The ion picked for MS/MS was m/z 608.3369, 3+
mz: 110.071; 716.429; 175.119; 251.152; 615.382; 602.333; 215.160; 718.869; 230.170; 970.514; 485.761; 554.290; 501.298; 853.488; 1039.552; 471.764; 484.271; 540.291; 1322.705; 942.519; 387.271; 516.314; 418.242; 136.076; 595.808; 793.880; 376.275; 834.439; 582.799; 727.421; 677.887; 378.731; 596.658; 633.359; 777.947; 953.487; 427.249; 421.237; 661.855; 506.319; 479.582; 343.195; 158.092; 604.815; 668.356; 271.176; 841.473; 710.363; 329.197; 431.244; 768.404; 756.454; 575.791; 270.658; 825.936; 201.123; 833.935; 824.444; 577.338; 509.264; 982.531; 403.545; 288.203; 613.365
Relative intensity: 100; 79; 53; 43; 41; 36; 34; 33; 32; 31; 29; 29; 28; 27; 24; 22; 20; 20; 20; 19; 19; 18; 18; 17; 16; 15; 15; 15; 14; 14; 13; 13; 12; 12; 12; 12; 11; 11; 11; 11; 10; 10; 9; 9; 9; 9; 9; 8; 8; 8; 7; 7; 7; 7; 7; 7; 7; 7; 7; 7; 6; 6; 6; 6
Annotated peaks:
  110.071 imm. H
  716.429 y6
  175.119 y1
  251.152 b2++
  615.382 y5
  602.333 precursor-H2O+++
  718.869 b11++
  230.170 whole tag
  970.514 b7
  485.761 b7++
  554.290 b8++
  501.298 b2
  853.488 y7
  1039.552 y9
  484.271 b2-NH3
  1322.705 y12
  942.519 a7
  387.271 y3
  516.314 y4
  418.242 y7-H2O++
  595.808 b9-H2O++
  953.487 b7-NH3
  427.249 y7++
  421.237 b6++
  661.855 y12++
  343.195 b4++
  158.092 y1-NH3
  604.815 b9++
  668.356 b4-NH3
  271.176 y2-NH3
  841.473 b6
  710.363 b11-NH3++
  768.404 b12++
  201.123 TV internal
  824.444 b6-NH3
  982.531 y8
  288.203 y2
Match: [TMT6plex]-RDPSVGEHTVEVLR
Estimated probability: 0.99
Could also be: none
Modified residues: a TMT 6/10/11-plex tag on the N-terminus
Formula: C75[13C]4H132N23[15N]O25
Monoisotopic mass: 1821.9900 Da
Mass error: -0.6 ppm
Cleavages seen: 11 of 13
Measured neutral mass: 1821.989 Da

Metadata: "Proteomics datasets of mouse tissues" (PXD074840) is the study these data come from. The sample is from Mus musculus. Experimental condition: strain: C57BL/6N; sex: male and female mixed in TMT set. Protein cleavage by trypsin. Measured on Orbitrap Exploris 240 (HCD).